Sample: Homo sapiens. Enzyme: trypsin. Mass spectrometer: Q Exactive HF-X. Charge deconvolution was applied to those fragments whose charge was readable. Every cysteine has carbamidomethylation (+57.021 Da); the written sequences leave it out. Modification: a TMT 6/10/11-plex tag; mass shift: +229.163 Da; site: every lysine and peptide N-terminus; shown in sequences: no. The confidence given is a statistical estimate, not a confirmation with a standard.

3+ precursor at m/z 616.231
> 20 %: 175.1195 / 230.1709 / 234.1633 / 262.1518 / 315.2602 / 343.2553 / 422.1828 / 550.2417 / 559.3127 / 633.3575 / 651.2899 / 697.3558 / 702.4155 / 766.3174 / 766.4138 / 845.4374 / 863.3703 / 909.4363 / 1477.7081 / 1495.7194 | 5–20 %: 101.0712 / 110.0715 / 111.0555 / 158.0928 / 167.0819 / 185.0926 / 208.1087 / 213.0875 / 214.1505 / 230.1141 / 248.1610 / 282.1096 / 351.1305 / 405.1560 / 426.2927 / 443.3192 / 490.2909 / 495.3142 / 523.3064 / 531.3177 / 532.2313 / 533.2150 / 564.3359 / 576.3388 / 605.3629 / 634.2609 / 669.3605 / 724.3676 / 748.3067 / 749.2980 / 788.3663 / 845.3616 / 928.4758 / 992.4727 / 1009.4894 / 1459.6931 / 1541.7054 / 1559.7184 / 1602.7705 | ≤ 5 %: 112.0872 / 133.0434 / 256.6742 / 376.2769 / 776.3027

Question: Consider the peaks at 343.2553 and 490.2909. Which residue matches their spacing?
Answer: The two peaks differ by 147.0356; this matches methionine (M) with oxidation, residue mass 147.0354.

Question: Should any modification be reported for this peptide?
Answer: Yes, it has oxidation on M2, phosphorylation on S3 and phosphorylation on S5.

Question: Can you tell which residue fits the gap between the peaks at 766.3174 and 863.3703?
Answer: The spacing comes out at 97.0529. That corresponds to proline (P), residue mass 97.0528.

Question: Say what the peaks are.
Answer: 175.1195 y1 | 262.1518 y2 | 422.1828 y3 | 550.2417 y4 | 651.2899 y5 | 766.3174 y6 | 863.3703 y7 | 343.2553 b1 | 490.2909 b2 | 158.0928 y1-NH3 | 405.1560 y3-NH3 | 532.2313 y4-H2O | 533.2150 y4-NH3 | 634.2609 y5-NH3 | 748.3067 y6-H2O | 749.2980 y6-NH3 | 845.3616 y7-H2O | 426.2927 b2-CH4SO | 559.3127 b3-H3PO4 | 315.2602 a1 | 185.0926 int PD-CO | 213.0875 int PD | 230.1141 int TQ | 101.0712 Q immonium | 112.0872 R-NH3 immonium | 133.0434 C(cam) immonium | 230.1709 intact tag

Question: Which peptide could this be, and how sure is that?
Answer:
- IM(ox)S(ph)CS(ph)PDTQCSR: near certain, 99%

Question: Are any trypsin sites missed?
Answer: Count: 0.

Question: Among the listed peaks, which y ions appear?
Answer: y1, y2, y3, y4, y5, y6 and y7.

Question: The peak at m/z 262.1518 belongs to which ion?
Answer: The ion at m/z 262.1518 is y2, corresponding to the last 2 residues (SR), charge 1+.

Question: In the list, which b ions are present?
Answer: b1 and b2.